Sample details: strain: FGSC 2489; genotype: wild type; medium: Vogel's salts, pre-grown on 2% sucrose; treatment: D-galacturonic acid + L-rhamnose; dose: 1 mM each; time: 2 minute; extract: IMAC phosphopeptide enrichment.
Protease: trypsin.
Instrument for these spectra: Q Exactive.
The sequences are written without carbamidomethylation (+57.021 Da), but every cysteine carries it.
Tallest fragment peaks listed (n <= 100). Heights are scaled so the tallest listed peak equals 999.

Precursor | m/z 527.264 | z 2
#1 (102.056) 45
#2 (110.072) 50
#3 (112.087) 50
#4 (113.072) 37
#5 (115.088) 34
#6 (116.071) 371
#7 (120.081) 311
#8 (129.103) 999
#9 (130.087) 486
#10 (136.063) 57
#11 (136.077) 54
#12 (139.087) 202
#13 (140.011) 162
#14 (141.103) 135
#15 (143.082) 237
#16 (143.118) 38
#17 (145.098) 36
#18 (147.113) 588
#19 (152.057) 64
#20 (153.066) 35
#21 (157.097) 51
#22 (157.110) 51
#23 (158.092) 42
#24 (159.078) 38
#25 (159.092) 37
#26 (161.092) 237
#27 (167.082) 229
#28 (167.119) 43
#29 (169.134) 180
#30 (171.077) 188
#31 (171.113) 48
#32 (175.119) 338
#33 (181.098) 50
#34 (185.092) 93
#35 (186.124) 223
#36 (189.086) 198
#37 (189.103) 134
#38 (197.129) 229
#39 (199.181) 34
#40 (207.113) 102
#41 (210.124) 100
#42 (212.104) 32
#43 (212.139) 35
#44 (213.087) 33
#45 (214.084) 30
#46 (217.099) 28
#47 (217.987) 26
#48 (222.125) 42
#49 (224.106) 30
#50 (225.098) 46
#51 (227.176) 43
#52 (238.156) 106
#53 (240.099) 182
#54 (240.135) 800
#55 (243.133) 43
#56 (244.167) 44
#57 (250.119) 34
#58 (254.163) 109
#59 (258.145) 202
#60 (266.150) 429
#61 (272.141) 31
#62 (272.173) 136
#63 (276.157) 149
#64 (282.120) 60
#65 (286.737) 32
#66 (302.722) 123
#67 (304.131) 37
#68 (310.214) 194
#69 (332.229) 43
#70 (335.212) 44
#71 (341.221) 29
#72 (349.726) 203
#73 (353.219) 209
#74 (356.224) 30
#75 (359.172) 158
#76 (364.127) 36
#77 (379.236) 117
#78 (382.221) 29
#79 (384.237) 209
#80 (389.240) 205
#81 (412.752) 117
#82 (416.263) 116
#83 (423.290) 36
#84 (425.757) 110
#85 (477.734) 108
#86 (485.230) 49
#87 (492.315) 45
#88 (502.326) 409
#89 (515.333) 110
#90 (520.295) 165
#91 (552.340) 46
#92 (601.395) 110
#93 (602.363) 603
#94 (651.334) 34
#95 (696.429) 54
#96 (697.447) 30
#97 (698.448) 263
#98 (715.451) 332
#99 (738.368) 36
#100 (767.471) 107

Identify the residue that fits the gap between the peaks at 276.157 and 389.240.
Subtraction gives 113.083, which matches the residue mass of leucine or isoleucine (L/I) (113.084).

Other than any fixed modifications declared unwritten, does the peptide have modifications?
Yes. What should be reported: phosphorylation on S3.

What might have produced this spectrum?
{"STS[Phospho]PVLLEK": "confident, 98%"}

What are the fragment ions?
102.056 immonium E; 129.103 y1-H2O; 130.087 y1-NH3; 147.113 y1; 161.092 a2; 171.077 b2-H2O; 189.086 b2; 258.145 y2-H2O; 276.157 y2; 310.214 int PVL; 349.726 y6^2; 364.127 int S[Phospho]PV; 384.237 y7-H3PO4^2; 389.240 y3; 502.326 y4; 552.340 int PVLLE; 601.395 y5; 698.448 y6; 767.471 y7-H3PO4